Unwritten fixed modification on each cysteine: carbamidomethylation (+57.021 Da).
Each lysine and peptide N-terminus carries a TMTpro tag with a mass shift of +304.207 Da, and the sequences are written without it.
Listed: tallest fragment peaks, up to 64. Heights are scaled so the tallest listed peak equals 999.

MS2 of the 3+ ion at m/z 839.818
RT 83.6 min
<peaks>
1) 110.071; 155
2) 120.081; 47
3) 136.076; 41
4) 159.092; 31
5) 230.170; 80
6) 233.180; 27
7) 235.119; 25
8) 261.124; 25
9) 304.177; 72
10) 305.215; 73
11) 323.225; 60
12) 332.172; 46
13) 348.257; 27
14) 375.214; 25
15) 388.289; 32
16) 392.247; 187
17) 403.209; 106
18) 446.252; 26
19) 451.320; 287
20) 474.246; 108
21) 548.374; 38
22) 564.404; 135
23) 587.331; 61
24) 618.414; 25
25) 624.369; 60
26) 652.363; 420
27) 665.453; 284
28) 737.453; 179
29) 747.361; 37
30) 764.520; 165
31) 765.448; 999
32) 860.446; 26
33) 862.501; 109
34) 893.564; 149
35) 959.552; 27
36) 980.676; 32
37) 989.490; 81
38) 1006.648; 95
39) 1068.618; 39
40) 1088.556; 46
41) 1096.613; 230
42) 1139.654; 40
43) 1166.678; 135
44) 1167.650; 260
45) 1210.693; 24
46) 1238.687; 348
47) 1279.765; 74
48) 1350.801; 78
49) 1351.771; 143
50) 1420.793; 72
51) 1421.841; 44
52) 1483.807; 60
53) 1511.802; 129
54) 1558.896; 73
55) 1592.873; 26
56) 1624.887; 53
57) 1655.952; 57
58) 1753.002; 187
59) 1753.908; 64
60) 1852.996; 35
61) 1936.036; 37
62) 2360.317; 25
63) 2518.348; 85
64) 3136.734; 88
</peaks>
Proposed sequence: SPYIPPHAALCLEVTLK (99%)
Monoisotopic mass: 2516.4322 Da
Share of listed intensity explained: 84%
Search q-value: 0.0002
Species: Rattus norvegicus
Ions assigned: 110.071 (immonium H), 136.076 (immonium Y), 235.119 (int PH), 261.124 (int PY), 305.215 (cleaved tag), 332.172 (int PPH), 392.247 (b1), 403.209 (int PPHA), 451.320 (y1), 474.246 (int PPHAA), 564.404 (y2), 587.331 (int PPHAAL), 624.369 (a3), 652.363 (b3), 665.453 (y3), 737.453 (a4), 764.520 (y4), 765.448 (b4), 862.501 (b5), 893.564 (y5), 959.552 (b6), 1006.648 (y6), 1068.618 (a7), 1096.613 (b7), 1139.654 (a8), 1166.678 (y7), 1167.650 (b8), 1210.693 (a9), 1238.687 (b9), 1279.765 (y8), 1350.801 (y9), 1351.771 (b10), 1421.841 (y10), 1483.807 (a11), 1511.802 (b11), 1558.896 (y11), 1624.887 (b12), 1655.952 (y12), 1753.002 (y13), 1852.996 (b14), 1936.036 (b15-H2O)

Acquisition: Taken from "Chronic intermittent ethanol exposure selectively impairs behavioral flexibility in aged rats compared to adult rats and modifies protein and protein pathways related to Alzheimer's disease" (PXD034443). Origin (species): Rattus norvegicus. Sample details: material: hippocampus; time: young adult (8 weeks old at start); tmt mix: ethanol gavage and water gavage rats; fraction: 12. Protease used: trypsin. Instrument used: Q Exactive HF.